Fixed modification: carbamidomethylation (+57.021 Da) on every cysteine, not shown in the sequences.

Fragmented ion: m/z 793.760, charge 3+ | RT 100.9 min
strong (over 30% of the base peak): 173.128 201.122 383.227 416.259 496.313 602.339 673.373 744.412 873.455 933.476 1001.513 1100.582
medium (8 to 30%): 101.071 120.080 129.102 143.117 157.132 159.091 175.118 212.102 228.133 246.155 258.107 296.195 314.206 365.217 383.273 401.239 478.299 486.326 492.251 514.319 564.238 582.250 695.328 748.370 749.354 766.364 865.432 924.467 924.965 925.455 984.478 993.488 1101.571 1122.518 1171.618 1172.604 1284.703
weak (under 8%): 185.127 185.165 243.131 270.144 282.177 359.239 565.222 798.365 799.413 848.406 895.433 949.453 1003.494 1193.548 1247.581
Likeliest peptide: TVISIPNGPSELAVQEAAWGLAR
Certainty: confident
Runners-up: none
Monoisotopic mass: 2378.2594 Da; Share of listed intensity explained: 78%; Bond coverage: 17 of 22; Source protein: Fructose-bisphosphate aldolase (AXG93_4542s1060, A0A176W271); Organism: Marchantia polymorpha; Observed mass: 2378.258 Da
Assignments:
101.071	imm(Q)
157.132	int(LA-CO)
159.091	imm(W)
173.128	a2
175.118	y1
185.127	int(LA)
201.122	b2
212.102	int(PN)
228.133	int(VQ)
243.131	int(EL)
246.155	y2
258.107	int(QE)
296.195	b3-H2O
314.206	b3
359.239	y3
383.227	b4-H2O
401.239	b4
416.259	y4
486.326	a5
492.251	y9-H2O(2+)
496.313	b5-H2O
514.319	b5
582.250	int(PNGPSE)
602.339	y5
673.373	y6
744.412	y7
799.413	y15(2+)
873.455	y8
924.467	y18-H2O(2+)
924.965	y18-NH3(2+)
933.476	y18(2+)
984.478	y9-NH3
1001.513	y9
1100.582	y10
1171.618	y11
1284.703	y12

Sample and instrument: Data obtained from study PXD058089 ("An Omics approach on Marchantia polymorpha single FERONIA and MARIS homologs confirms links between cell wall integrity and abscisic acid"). Sample source (organism): Marchantia polymorpha. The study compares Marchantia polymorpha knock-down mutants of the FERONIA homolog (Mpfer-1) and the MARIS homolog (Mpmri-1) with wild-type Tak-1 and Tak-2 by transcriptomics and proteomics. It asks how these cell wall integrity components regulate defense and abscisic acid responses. The proteins had been digested by trypsin. These are HCD spectra acquired on Q Exactive Plus.